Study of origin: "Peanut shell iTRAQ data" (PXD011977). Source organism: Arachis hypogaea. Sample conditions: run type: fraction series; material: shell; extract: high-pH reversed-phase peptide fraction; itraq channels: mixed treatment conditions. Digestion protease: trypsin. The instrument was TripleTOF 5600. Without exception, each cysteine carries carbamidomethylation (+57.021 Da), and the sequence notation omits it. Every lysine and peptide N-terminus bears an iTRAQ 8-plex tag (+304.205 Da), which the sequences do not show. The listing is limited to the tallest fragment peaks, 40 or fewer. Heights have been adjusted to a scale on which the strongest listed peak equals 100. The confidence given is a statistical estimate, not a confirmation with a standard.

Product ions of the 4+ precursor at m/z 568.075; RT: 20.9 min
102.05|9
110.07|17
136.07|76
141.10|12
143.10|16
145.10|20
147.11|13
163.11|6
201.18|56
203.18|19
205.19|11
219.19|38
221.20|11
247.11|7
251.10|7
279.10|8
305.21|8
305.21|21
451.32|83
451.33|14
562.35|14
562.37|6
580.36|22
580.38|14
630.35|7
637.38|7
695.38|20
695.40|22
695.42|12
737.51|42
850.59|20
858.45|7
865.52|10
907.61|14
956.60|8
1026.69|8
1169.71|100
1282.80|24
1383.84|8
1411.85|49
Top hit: KIGFDLEYDEK, almost certain, 99%
Modifications: only the fixed ones
Intensity explained: 59%
Bond coverage: 9 of 10
Neutral mass: 2268.271 Da
Residues the ladder does not order: F4-D5
Explained peaks:
m/z 102.05: Imm-E
m/z 136.07: Imm-Y
m/z 305.21: tag ion
m/z 451.32: y1
m/z 562.35: y2-H2O
m/z 580.36: y2
m/z 695.38: y3
m/z 737.51: b1
m/z 850.59: b2
m/z 858.45: y4
m/z 907.61: b3
m/z 1169.71: b5
m/z 1282.80: b6
m/z 1383.84: a7
m/z 1411.85: b7